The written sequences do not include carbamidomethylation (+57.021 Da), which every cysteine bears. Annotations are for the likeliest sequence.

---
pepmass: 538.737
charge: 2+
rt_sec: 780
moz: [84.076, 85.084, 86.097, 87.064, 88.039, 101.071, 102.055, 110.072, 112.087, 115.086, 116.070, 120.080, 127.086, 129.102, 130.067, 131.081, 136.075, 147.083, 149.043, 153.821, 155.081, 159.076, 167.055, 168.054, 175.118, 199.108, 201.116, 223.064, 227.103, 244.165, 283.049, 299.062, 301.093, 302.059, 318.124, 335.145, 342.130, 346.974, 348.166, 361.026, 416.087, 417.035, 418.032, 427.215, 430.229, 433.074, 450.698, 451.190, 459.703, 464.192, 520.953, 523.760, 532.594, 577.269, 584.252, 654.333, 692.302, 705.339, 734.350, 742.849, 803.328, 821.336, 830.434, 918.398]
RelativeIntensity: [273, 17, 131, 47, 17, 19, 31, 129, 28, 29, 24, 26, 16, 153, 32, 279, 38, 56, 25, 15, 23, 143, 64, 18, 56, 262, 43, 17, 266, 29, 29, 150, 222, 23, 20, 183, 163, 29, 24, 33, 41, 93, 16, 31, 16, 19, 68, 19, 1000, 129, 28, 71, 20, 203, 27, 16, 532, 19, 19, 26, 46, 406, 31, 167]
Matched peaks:
175.118,y1 +R
464.192,y3 +EC
577.269,y4 +I
692.302,y5 +D
821.336,y6 +E
918.398,y7 +P
459.703,y7++
159.076,b2 +SA
318.124,y2-NH3
803.328,y6-H2O
450.698,y7-H2O++
451.190,y7-NH3++
131.081,a2
199.108,int PE-CO
227.103,int PE
342.130,int PED
584.252,int PEDIE
86.097,Imm-L/I
88.039,Imm-D
102.055,Imm-E
112.087,Imm-R-NH3
Candidates, best first:
1. SAPEDIECR 99%
Modifications: only the fixed ones | Molecular formula: C42H69N13O18S | Calculated monoisotopic mass: 1075.4604 Da | Intensity explained: 64% | Bond coverage: 6 of 8 | Species: Mus musculus | Measured neutral mass: 1075.459 Da | Cleavage: one end was not made by the enzyme | Residues the ladder does not order: S1-A2, E7-C8

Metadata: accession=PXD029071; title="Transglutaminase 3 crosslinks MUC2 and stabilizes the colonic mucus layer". Species sampled: Mus musculus. The study asks whether transglutaminase 3 (TGM3) cross-links the MUC2 mucin and stabilizes the colonic mucus layer. Colonic mucus from wild-type and Tgm3 knockout mice was separated by composite agarose-PAGE, and MUC2 bands were excised and analysed by LC-MS/MS to characterise the mucin. Sample conditions: strain: C57BL/6N; material: colonic mucus, MUC2 gel band; genotype: wild type. The proteins underwent trypsin digestion. Measured on Q Exactive HF.